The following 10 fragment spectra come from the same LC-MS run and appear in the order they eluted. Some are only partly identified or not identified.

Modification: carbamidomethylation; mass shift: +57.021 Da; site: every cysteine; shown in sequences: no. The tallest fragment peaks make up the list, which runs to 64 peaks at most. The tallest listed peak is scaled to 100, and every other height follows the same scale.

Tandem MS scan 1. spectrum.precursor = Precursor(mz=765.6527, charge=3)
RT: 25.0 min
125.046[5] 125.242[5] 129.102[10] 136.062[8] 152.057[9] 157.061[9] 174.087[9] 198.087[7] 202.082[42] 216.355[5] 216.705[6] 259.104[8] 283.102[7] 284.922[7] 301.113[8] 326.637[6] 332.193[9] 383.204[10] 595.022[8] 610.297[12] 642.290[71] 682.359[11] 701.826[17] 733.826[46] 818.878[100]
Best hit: NSGSSQGLGGS[+79.9663]PGSHSHTTM[+15.9949]ANK
Probability: 80%
Close rivals: something unlisted [20%]
Peaks accounted for: 129.102 = y1-H2O, 174.087 = a2, 202.082 = b2, 259.104 = b3, 332.193 = y3, 610.297 = y12-CH4SO²⁺, 642.290 = y12²⁺, 733.826 = y15-H3PO4²⁺, 818.878 = y17-H3PO4²⁺

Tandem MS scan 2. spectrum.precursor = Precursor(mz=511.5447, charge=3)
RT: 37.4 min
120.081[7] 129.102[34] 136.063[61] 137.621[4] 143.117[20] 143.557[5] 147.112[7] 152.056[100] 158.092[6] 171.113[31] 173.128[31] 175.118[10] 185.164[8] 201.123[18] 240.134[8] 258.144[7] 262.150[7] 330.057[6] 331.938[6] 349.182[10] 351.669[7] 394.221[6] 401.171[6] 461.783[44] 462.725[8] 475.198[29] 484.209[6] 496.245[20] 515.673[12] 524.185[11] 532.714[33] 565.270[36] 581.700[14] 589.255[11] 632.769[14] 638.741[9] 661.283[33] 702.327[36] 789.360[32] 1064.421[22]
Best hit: LGSLDCSHS[+79.9663]FSSR
Probability: 99%
Close rivals: none found
Peaks accounted for: 120.081 = imm. F, 143.117 = a2, 158.092 = y1-NH3, 171.113 = b2, 173.128 = int SL-CO, 175.118 = y1, 201.123 = int SL, 240.134 = b3-H2O, 258.144 = b3, 262.150 = y2, 349.182 = y3, 351.669 = y6-H3PO4²⁺, 475.198 = y8-H3PO4²⁺, 496.245 = y4, 515.673 = y8-NH3²⁺, 524.185 = y8²⁺, 532.714 = y9-H3PO4²⁺, 565.270 = y5-H3PO4, 581.700 = y9²⁺, 589.255 = y10-H3PO4²⁺, 632.769 = y11-H3PO4²⁺, 661.283 = y12-H3PO4²⁺, 702.327 = y6-H3PO4, 789.360 = y7-H3PO4, 1064.421 = y9-H3PO4

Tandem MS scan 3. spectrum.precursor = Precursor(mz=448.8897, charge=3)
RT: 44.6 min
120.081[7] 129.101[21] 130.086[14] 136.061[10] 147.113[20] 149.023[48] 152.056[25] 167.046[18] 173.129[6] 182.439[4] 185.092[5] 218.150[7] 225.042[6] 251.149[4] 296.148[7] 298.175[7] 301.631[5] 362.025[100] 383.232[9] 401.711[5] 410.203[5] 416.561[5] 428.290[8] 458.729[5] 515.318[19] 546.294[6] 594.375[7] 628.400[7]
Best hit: S[+79.9663]PSDLHISPLAK
Probability: 55%
Close rivals: SPS[+79.9663]DLHISPLAK [40%]
The fragments leave the site open.
Peaks accounted for (best match): 129.101 = y1-H2O, 130.086 = y1-NH3, 147.113 = y1, 218.150 = y2, 298.175 = int ISP, 383.232 = y7²⁺, 410.203 = b8-H3PO4²⁺, 428.290 = y4, 458.729 = b9-H3PO4²⁺, 515.318 = y5, 628.400 = y6

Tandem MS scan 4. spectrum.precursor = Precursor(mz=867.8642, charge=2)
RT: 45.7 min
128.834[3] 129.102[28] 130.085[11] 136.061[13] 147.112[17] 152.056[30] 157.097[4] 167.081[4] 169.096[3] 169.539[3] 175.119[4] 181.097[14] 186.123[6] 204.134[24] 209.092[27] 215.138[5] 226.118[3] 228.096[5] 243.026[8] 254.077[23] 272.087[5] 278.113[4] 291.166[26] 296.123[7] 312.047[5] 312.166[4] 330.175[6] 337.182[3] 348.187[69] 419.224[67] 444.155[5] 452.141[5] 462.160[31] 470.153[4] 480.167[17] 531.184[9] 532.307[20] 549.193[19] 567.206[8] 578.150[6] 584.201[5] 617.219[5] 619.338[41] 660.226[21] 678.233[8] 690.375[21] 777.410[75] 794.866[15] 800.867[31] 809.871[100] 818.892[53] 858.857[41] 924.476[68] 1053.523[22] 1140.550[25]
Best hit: QPSS[+79.9663]DSEFSASLAGSGK
Probability: 75%
Close rivals: QPS[+79.9663]SDSEFSASLAGSGK [20%]
The fragments leave the site open.
Peaks accounted for (best match): 129.102 = y1-H2O, 130.085 = y1-NH3, 147.112 = y1, 186.123 = y2-H2O, 204.134 = y2, 209.092 = b2-NH3, 226.118 = b2, 291.166 = y3, 296.123 = b3-NH3, 330.175 = y4-H2O, 337.182 = y8-NH3²⁺, 348.187 = y4, 419.224 = y5, 532.307 = y6, 578.150 = b5-NH3, 619.338 = y7, 690.375 = y8, 777.410 = y9, 858.857 = precursor-H2O²⁺, 924.476 = y10, 1053.523 = y11, 1140.550 = y12

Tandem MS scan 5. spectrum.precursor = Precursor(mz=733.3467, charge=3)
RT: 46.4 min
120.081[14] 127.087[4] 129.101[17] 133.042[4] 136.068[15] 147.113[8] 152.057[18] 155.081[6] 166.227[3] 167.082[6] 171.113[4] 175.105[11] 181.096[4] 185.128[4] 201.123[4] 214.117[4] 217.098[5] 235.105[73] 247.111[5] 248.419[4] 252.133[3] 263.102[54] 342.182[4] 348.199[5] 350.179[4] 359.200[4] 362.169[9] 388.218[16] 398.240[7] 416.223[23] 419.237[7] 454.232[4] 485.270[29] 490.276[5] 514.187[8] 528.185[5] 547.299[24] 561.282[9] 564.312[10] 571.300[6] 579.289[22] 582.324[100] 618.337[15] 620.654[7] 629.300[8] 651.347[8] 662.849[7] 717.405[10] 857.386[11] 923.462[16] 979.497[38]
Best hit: DFVAPHLAQPTGSQS[+79.9663]PPPGSK
Probability: 85%
Close rivals: something unlisted [15%]
Peaks accounted for: 120.081 = imm. F, 127.087 = int PG-CO, 129.101 = y1-H2O, 147.113 = y1, 155.081 = int PG, 171.113 = int VA, 185.128 = int LA, 235.105 = a2, 252.133 = int PPG, 263.102 = b2, 362.169 = b3, 388.218 = y4, 419.237 = int APHL, 485.270 = y5, 547.299 = int PHLAQ, 561.282 = y12-H3PO4²⁺, 564.312 = y6-H2O, 582.324 = y6, 651.347 = y7-H3PO4, 857.386 = b16²⁺, 923.462 = y10-H3PO4, 979.497 = b9

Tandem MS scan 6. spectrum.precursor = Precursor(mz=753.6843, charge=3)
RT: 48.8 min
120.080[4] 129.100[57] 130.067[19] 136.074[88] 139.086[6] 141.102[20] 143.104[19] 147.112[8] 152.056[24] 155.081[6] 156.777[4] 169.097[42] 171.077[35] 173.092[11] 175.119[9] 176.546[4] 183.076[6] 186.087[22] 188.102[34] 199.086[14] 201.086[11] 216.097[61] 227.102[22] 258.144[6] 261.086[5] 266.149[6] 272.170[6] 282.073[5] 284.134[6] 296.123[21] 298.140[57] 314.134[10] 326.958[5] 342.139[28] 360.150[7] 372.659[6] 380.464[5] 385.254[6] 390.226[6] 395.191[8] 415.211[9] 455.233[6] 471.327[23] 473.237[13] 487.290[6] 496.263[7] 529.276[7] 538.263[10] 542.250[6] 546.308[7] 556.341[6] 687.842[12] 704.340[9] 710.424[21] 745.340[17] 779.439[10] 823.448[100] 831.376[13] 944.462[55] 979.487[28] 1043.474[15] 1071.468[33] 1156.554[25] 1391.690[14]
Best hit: NTSGLPAEPESVSS[+79.9663]PPTLHMK
Probability: 75%
Close rivals: NTSGLPAEPESVS[+79.9663]SPPTLHMK [15%]; something unlisted [10%]
The fragments leave the site open.
Peaks accounted for (best match): 147.112 = y1, 188.102 = a2, 216.097 = b2, 258.144 = int SGL, 296.123 = int PES-H2O, 298.140 = int PAE, 314.134 = int PES, 342.139 = b4-H2O, 360.150 = b4, 395.191 = int PAEP, 415.211 = y3, 473.237 = b5, 745.340 = y13²⁺, 823.448 = y7, 1391.690 = y13-H3PO4

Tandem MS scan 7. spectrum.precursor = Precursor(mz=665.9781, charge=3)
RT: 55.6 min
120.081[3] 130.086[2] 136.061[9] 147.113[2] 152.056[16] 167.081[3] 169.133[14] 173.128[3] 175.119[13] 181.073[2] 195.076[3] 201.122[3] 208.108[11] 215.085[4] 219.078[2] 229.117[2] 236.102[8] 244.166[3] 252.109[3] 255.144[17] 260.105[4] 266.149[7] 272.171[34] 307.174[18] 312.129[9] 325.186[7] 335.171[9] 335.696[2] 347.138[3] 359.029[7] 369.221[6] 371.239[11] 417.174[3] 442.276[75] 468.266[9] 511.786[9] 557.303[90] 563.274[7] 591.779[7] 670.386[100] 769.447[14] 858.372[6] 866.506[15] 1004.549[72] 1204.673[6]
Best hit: AGMSSNQSISS[+79.9663]PVLDAVPR
Probability: 95%
Close rivals: none found
Peaks accounted for: 173.128 = int SI-CO, 175.119 = y1, 201.122 = int SI, 219.078 = int MS, 229.117 = int LD, 255.144 = y2-NH3, 260.105 = b3, 272.171 = y2, 335.696 = y6²⁺, 347.138 = b4, 371.239 = y3, 417.174 = int SSNQ, 442.276 = y4, 468.266 = y9-H3PO4²⁺, 511.786 = y10-H3PO4²⁺, 557.303 = y5, 670.386 = y6, 858.372 = b9-H2O, 866.506 = y8

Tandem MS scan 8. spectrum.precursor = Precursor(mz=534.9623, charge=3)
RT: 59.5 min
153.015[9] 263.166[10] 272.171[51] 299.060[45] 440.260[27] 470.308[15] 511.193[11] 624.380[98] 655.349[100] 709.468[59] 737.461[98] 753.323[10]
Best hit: RLSLPGLLSQVS[+79.9663]PR
Probability: 90%
Close rivals: none found
Peaks accounted for: 272.171 = y2, 440.260 = y4-H3PO4, 470.308 = b4, 624.380 = b6, 655.349 = y6-H3PO4, 709.468 = a7, 737.461 = b7, 753.323 = y6

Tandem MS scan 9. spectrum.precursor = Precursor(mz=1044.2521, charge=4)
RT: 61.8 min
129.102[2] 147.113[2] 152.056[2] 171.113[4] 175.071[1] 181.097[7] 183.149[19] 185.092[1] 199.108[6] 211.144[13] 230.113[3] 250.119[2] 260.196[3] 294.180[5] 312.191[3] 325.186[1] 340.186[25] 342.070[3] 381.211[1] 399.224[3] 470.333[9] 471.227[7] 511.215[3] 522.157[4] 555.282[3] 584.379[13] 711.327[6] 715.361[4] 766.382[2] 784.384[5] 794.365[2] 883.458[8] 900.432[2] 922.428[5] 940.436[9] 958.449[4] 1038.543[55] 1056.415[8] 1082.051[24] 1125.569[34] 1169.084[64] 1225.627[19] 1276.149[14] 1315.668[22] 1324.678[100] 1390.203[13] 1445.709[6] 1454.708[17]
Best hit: SSS[+79.9663]PTSSLTQPIEMPTLSSSPTEERPTVGPGQQDNPLLK
Probability: 80%
Close rivals: something unlisted [20%]
Peaks accounted for: 129.102 = y1-H2O, 147.113 = y1, 171.113 = int PT-CO, 175.071 = b2, 181.097 = int PT-H2O, 183.149 = int PI-CO, 185.092 = int SP, 199.108 = int PT, 211.144 = int PI, 230.113 = int TQ, 260.196 = y2, 294.180 = int PTL-H2O, 312.191 = int PTL, 325.186 = int NPL, 340.186 = int PIE, 342.070 = b3, 399.224 = int PTLS, 470.333 = y4, 471.227 = int PIEM, 522.157 = b5-H2O, 584.379 = y5, 883.458 = y25³⁺, 958.449 = b10-H3PO4, 1038.543 = y19²⁺, 1056.415 = b10, 1082.051 = y20²⁺, 1125.569 = y21²⁺, 1169.084 = y22²⁺, 1225.627 = y23²⁺, 1276.149 = y24²⁺, 1315.668 = y25-H2O²⁺, 1324.678 = y25²⁺, 1390.203 = y26²⁺, 1445.709 = y27-H2O²⁺, 1454.708 = y27²⁺

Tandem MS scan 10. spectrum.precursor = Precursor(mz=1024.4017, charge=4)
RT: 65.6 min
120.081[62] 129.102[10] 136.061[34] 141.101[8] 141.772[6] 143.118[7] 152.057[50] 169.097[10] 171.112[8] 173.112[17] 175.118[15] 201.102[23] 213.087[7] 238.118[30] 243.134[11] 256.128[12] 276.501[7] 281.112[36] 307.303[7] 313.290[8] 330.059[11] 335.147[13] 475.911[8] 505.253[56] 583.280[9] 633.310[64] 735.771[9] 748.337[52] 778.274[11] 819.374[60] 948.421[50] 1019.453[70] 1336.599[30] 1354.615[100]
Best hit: EAPERPSLEDTEPSDS[+79.9663]GDEMMDPAS[+79.9663]LEAEADQGLCR
Probability: 30%
Close rivals: EAPERPSLEDTEPS[+79.9663]DSGDEMMDPAS[+79.9663]LEAEADQGLCR [20%]; EAPERPSLEDTEPS[+79.9663]DS[+79.9663]GDEMMDPASLEAEADQGLCR [15%]; EAPERPS[+79.9663]LEDTEPSDSGDEMMDPAS[+79.9663]LEAEADQGLCR [5%]; something unlisted [30%]
The fragments leave the site open.
Peaks accounted for (best match): 141.101 = int AP-CO, 143.118 = int GL-CO, 169.097 = int AP, 171.112 = int GL, 175.118 = y1, 213.087 = int DP, 243.134 = int LE, 335.147 = y2, 505.253 = y4, 583.280 = b5, 633.310 = y5, 748.337 = y6, 819.374 = y7, 948.421 = y8, 1019.453 = y9, 1336.599 = b12-H2O, 1354.615 = b12

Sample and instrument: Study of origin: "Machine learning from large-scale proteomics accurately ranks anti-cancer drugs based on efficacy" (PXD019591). The origin of the sample is Homo sapiens. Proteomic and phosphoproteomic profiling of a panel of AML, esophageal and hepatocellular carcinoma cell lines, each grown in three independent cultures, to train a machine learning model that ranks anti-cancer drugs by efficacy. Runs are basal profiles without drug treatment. Recorded for this sample: material: cancer cell line. The peptides result from digestion with trypsin. Spectra from Q Exactive Plus.